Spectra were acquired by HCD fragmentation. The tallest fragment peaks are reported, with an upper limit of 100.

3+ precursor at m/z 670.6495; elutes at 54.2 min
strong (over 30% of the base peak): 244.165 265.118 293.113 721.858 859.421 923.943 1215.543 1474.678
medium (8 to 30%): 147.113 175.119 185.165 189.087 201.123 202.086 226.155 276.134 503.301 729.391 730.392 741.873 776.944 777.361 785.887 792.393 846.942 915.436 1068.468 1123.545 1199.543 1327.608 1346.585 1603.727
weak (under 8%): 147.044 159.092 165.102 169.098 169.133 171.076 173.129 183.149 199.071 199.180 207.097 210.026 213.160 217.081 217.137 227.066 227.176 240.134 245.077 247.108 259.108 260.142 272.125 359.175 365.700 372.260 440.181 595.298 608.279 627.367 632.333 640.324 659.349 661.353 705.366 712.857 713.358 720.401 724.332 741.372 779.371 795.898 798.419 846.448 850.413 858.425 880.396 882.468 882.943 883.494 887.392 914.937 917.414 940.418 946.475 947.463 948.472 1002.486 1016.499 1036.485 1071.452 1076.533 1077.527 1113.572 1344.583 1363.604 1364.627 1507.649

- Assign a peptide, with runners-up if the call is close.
  YEFQYRPSFSSDMKPK [99%]

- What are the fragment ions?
  147.11 = y1; 244.17 = y2; 372.26 = y3; 503.30 = y4; 705.37 = y6; 792.39 = y7; 1123.55 = y10; 640.32 = y11^2; 721.86 = y12^2; 785.89 = y13^2; 859.42 = y14^2; 923.94 = y15^2; 293.11 = b2; 440.18 = b3; 1507.65 = b12; 226.16 = y2-H2O; 712.86 = y12-H2O^2; 850.41 = y14-H2O^2; 914.94 = y15-H2O^2; 915.44 = y15-NH3^2; 265.12 = a2; 260.14 = internal MK; 276.13 = internal FQ; 595.30 = internal FQYR; 713.36 = y12-H2O^2 13C

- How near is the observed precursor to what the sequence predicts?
  m/z (calc) = 670.6524; error = -4.3 ppm.

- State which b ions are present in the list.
  b2, b3 and b12.

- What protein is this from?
  Liver carboxylesterase 1 (CES1, P23141), residues 447 to 462.